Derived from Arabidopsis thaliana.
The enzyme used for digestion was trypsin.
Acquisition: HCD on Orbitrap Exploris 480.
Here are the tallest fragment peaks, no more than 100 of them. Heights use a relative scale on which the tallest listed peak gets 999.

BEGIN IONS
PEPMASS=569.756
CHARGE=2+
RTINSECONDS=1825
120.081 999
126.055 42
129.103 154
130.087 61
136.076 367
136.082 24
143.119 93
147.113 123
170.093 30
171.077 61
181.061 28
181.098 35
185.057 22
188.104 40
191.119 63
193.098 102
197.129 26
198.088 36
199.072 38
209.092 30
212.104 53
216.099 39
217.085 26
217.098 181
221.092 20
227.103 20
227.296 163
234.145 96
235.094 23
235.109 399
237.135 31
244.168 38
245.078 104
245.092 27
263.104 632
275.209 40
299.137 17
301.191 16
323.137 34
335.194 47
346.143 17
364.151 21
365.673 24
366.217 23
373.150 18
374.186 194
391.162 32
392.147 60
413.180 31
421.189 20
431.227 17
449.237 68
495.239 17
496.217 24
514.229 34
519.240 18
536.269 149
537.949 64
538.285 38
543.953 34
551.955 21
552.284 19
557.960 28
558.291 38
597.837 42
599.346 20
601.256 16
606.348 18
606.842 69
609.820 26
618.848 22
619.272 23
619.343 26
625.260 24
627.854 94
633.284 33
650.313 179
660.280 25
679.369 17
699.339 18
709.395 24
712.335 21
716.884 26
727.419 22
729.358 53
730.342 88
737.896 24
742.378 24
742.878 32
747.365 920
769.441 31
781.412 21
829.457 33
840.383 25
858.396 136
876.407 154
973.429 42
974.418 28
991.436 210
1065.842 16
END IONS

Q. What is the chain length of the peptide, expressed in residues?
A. A total of 10 residues.

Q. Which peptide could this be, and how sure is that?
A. FDEPNSNTSK [almost certain, 99%]

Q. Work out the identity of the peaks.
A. immonium F = 120.08, y1-18 = 129.10, y1-17 = 130.09, y1 = 147.11, internal NT-28 = 188.10, internal NT-18 = 198.09, internal EP-18 = 209.09, internal PN = 212.10, internal NT = 216.10, internal DE-28 = 217.09, internal EP = 227.10, y2 = 234.15, a2 = 235.11, internal DE = 245.08, b2-18 = 245.09, b2 = 263.10, internal PNS = 299.14, y3 = 335.19, a3 = 364.15, y7-17^2 = 365.67, y7^2 = 374.19, b3 = 392.15, internal PNSN = 413.18, y4-18 = 431.23, y4 = 449.24, y9^2 = 496.22, internal PNSNT = 514.23, y5-17 = 519.24, y5 = 536.27, internal PNSNTS = 601.26, y6-17 = 633.28, y6 = 650.31, y7-18 = 729.36, y7-17 = 730.34, y7 = 747.37, y8-18 = 858.40, y8 = 876.41, y9-18 = 973.43, y9-17 = 974.42, y9 = 991.44

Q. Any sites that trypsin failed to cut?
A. Zero.